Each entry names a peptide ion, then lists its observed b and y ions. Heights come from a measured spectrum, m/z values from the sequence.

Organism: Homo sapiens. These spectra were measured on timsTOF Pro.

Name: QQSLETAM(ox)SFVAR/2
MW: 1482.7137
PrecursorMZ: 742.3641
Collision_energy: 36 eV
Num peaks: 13
246.156 70 y2
344.156 34 b3
457.241 58 b4
492.293 74 y4
579.325 58 y5
586.283 65 b5
726.360 82 y6
758.368 34 b7
797.397 36 y7
898.445 49 y8
1027.488 100 y9
1140.572 7 y10
1227.604 69 y11

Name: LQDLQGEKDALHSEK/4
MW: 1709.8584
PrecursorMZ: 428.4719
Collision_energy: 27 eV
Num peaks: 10
357.177 58 b3
363.187 46 y3
500.246 51 y4
557.280 100 y10++
613.330 45 y5
684.367 42 y6
784.384 28 b7
799.394 35 y7
1056.532 65 y9
1113.553 26 y10

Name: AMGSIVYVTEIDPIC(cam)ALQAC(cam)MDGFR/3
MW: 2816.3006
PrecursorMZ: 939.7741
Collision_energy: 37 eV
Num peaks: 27
347.138 51 b4
379.209 40 y3
460.222 32 b5
494.236 53 y4
549.247 85 y9++
559.291 24 b6
584.766 48 y10++
625.276 34 y5
664.781 57 y11++
721.323 35 y12++
722.354 48 b7
769.849 72 y13++
785.307 78 y6
821.423 52 b8
856.344 41 y7
922.470 10 b9
984.403 100 y8
998.950 55 y17++
1097.487 21 y9
1130.016 34 y19++
1164.597 18 b11
1168.524 20 y10
1179.550 35 y20++
1279.608 34 y22++
1279.624 29 b12
1328.554 28 y11
1538.691 16 y13

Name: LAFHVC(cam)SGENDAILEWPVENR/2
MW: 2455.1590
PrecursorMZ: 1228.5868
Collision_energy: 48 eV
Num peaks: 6
614.326 85 y5
800.405 100 y6
872.408 41 b8
1001.451 77 b9
1042.532 43 y8
1230.521 65 b11